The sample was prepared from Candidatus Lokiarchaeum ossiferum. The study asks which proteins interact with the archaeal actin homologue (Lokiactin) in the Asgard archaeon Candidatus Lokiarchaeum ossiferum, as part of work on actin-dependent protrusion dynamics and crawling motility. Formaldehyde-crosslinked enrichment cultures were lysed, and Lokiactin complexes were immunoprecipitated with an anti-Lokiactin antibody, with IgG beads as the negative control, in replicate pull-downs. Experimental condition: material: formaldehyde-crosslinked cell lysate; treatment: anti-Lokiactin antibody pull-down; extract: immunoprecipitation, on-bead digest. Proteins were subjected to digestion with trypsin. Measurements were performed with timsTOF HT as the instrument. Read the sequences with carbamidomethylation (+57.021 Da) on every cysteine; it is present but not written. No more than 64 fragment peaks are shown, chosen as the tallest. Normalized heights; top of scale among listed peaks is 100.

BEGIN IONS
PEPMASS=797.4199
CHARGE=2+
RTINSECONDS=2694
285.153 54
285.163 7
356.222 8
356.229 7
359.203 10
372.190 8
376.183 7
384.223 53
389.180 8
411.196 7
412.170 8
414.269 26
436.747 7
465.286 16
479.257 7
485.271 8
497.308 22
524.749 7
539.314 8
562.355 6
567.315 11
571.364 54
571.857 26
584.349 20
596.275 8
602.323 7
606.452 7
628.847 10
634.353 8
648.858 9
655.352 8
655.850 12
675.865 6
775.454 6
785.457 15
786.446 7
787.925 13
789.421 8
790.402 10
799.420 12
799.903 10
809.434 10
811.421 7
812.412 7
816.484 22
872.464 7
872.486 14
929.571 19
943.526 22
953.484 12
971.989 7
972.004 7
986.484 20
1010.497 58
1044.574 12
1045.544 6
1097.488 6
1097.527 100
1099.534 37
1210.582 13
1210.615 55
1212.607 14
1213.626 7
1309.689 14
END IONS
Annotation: 414.269 = y4; 809.434 = y7; 953.484 = y9; 1010.497 = y10; 1097.527 = y11; 1210.615 = y12; 1309.689 = y13; 655.352 = y13++; 285.153 = b3; 384.223 = b4; 497.308 = b5; 584.349 = b6; 567.315 = b6-NH3; 356.229 = a4; 655.850 = y13++ M+1
Assignment: GNIVLSGGSTMYPGLK
Confidence: 0.90
Close rivals: nothing close
Molecular formula: C70H116N18O22S
Calculated mass: 1592.8232 Da
Precursor mass error: +1.3 ppm
Organism: Candidatus Lokiarchaeum
Neutral mass: 1592.825 Da
Peptide ends: one end was not made by the enzyme